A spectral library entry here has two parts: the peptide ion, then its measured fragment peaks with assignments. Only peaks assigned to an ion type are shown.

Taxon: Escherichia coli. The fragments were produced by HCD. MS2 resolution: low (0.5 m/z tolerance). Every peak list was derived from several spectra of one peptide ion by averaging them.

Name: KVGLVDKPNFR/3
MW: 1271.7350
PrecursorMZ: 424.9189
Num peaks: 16
210.14 4 b2-H2O
304.19 6 y2-H2O
381.28 3 b4-NH3
438.37 13 y7++
486.25 9 y8-NH3++ or y8-H2O++
515.33 5 y4-H2O
516.26 14 y4-NH3
533.30 100 y4
534.28 24 y4 M+1
661.35 41 y5
662.32 13 y5 M+1
723.41 9 b7-NH3
759.39 6 y6-NH3
776.43 49 y6
875.51 16 y7
876.51 8 y7 M+1
Certainty: confident

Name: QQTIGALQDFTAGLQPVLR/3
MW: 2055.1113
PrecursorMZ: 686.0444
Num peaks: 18
484.34 70 y4
552.16 8 b10++
594.40 14 y5-H2O
599.30 22 b6
612.41 34 y5
695.47 14 b7-NH3
712.53 14 b7
725.46 21 y6
726.53 13 y6 M+1
782.46 100 y7
783.50 61 y7 M+1
853.50 61 y8
937.51 18 b9-H2O
954.65 46 y9
955.55 68 b9
956.64 27 b9 M+1
1102.66 14 b10
1216.62 10 y11
Certainty: confident